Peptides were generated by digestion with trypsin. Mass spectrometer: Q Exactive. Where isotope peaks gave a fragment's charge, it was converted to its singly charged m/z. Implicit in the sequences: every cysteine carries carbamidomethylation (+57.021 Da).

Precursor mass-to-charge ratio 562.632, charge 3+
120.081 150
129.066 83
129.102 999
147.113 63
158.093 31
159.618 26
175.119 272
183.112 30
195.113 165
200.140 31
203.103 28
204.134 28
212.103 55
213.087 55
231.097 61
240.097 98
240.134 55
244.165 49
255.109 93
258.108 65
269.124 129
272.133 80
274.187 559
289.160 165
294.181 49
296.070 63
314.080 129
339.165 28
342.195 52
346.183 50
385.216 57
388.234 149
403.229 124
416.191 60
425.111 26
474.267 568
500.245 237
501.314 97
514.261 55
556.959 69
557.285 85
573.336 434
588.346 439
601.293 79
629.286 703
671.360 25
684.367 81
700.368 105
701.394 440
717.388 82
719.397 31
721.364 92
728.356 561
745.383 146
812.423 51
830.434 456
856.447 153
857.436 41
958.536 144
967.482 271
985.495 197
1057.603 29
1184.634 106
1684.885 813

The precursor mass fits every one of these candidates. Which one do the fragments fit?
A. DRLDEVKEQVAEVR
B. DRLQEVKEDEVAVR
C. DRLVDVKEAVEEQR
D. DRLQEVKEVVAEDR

Answer: A, DRLDEVKEQVAEVR.

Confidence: very high
Peaks accounted for: 158.093 [y1-NH3], 175.119 [y1], 240.097 [internal-EQ-H2O], 255.109 [b2-NH3], 258.108 [internal-EQ], 272.133 [b2], 274.187 [y2], 342.195 [y6-H2O++], 385.216 [b3], 403.229 [y3], 474.267 [y4], 500.245 [b4], 514.261 [internal-RLDE], 556.959 [p-NH3+++], 557.285 [b9++], 573.336 [y5], 601.293 [a5], 629.286 [b5], 684.367 [y6-NH3], 701.394 [y6], 728.356 [b6], 812.423 [y7-H2O], 830.434 [y7], 856.447 [b7], 958.536 [y8], 967.482 [b8-H2O], 985.495 [b8], 1057.603 [y9]